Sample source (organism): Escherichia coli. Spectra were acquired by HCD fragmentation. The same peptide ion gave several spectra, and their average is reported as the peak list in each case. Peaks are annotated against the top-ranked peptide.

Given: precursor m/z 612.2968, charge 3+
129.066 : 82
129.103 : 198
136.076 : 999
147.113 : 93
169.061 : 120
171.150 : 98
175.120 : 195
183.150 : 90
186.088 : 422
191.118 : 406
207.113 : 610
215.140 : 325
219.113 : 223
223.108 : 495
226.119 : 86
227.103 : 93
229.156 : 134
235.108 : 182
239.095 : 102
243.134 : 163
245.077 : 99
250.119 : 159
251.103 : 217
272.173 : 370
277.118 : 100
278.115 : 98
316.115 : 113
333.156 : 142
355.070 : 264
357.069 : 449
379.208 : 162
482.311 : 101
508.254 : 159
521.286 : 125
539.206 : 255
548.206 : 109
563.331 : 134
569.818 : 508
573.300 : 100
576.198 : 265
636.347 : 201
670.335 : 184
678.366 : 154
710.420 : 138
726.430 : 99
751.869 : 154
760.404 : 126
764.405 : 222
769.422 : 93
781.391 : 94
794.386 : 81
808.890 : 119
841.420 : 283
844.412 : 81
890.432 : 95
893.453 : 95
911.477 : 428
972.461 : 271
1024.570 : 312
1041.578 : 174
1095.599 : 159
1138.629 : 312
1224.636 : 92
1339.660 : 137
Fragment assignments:
175.12 → y1
379.21 → y3
508.25 → y4
636.35 → y5
764.41 → y6
911.48 → y7
1024.57 → y8
1095.60 → y9
1224.64 → y10
1339.66 → y11
670.34 → y11++
751.87 → y12++
808.89 → y13++
844.41 → y14++
219.11 → b2
333.16 → b3
893.45 → y7-H2O
191.12 → a2
316.12 → internal DEA
136.08 → imm Y
Sequences that fit: {"FANYDEALFQKEGFR": "confident"}
Calculated monoisotopic mass: 1833.8686 Da
Residues whose order the peaks leave open: G13-F14